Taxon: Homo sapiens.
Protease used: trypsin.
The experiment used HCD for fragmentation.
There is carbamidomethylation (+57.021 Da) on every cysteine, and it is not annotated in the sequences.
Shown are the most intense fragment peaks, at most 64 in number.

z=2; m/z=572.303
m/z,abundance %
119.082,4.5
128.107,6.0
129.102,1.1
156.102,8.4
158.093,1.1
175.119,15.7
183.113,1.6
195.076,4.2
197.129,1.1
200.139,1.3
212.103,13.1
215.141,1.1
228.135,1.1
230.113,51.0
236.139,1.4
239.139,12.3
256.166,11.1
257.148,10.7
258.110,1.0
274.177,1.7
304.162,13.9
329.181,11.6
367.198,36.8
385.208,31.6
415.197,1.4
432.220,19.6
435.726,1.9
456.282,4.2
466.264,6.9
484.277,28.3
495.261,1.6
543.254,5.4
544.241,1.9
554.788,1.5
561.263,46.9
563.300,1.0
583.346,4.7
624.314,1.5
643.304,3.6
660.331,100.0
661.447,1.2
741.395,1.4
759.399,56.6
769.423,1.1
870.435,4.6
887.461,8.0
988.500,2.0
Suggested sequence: [Acetyl]-LTQVVEQER
Reliability: confident, 99%
Bond coverage: 8 of 8
Protein: Soluble scavenger receptor cysteine-rich domain-containing protein SSC5D (SSC5D, A1L4H1)
Protein positions: 1507-1515
Taxon: Homo sapiens
Order not shown by the fragments: none
Peak annotations:
660.331  y5
759.399  y6
230.113  int. TQ
561.263  y4
367.198  b3-18
385.208  b3
484.277  b4
432.220  y3
175.119  y1
304.162  y2
212.103  int. TQ-18
239.139  b2-18
329.181  int. TQV
257.148  b2
156.102  b1
887.461  y7
466.264  b4-18
128.107  a1
543.254  y4-18
583.346  b5
870.435  y7-17
456.282  a4
643.304  y5-17
988.500  y8
544.241  y4-17
741.395  y6-18
415.197  y3-17
200.139  int. QV-28
228.135  int. QV
158.093  y1-17
258.110  int. EQ
563.300  prec-18^2+